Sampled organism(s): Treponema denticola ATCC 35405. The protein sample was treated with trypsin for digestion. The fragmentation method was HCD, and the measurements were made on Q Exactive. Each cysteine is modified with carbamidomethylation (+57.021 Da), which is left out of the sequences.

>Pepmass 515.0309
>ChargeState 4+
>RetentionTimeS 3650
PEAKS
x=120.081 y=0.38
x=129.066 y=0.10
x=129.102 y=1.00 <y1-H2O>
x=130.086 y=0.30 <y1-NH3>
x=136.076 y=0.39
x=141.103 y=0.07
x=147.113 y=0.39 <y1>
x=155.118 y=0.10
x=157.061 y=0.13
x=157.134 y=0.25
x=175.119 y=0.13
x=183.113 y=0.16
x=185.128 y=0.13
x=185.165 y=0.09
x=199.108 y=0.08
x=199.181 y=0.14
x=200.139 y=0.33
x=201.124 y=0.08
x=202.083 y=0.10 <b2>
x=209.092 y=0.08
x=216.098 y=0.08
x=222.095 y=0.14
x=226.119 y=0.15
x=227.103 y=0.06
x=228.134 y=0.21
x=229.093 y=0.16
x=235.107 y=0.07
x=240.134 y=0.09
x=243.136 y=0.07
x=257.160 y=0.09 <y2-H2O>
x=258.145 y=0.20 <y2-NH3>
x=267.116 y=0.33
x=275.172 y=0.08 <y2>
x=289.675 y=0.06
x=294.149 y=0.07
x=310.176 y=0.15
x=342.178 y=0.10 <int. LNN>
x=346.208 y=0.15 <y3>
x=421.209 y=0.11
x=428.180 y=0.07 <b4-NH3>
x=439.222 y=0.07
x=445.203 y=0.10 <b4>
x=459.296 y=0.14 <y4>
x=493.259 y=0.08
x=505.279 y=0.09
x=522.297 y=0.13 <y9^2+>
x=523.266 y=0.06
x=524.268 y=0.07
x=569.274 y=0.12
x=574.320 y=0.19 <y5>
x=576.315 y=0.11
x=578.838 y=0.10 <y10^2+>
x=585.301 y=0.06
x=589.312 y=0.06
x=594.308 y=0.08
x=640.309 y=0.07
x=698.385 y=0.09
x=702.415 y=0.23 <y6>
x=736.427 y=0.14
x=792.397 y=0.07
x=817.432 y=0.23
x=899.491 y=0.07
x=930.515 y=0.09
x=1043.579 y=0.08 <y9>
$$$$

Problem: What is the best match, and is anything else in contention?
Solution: SNKDQTNLLNNLKDIAQK, firm

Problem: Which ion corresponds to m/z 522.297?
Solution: It is y9^2+ at m/z 522.297: the last 9 residues (NNLKDIAQK), charge 2+.

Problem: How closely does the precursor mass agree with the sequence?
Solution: Theoretical m/z 515.0301; mass error +1.6 ppm.

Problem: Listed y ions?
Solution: y1, y2, y3, y4, y5, y6, y9 and y10.

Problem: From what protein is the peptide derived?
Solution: Acetyl-coenzyme A carboxylase carboxyl transferase subunit alpha (accA, Q73Q55), residues 2 to 19.